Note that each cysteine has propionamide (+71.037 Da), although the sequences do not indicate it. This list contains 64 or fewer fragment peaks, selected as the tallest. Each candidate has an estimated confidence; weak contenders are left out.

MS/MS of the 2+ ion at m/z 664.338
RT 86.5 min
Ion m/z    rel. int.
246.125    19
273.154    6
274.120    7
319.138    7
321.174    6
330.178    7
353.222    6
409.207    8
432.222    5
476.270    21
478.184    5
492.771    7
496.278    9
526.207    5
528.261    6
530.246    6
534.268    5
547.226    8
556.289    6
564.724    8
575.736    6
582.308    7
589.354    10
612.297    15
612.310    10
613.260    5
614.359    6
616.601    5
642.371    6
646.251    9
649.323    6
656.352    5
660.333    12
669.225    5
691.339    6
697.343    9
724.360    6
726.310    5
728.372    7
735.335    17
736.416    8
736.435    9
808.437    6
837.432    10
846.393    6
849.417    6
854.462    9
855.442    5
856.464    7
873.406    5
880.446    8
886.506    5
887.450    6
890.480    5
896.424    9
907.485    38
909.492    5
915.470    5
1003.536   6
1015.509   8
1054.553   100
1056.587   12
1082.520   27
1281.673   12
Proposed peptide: SWFGNFISLEK (prob. 0.99)
Molecular formula: C64H90N14O17
Calculated mass: 1326.6608 Da
Intensity explained: 36%
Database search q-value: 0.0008
Taxon: Homo sapiens
Order taken from the database: S1-W2, G4-N5, S8-K11
Annotated peaks: 246.125 a2, 274.120 b2, 319.138 internal-FGN, 432.222 internal-GNFI, 476.270 y4, 589.354 y5, 612.310 y10-17^2, 736.416 y6, 907.485 y8, 1054.553 y9

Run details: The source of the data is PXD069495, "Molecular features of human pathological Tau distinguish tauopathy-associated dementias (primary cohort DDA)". Sampled organism(s): Homo sapiens. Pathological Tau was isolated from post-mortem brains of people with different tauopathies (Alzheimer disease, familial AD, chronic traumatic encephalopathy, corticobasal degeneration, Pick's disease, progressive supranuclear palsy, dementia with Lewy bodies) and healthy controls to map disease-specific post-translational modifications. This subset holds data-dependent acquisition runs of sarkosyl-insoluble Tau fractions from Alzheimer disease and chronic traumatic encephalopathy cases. Sample conditions: material: cerebral cortex; clinical group: chronic traumatic encephalopathy; extract: sarkosyl-insoluble fraction. Proteolysis: trypsin. Measurements were performed with timsTOF Pro as the instrument.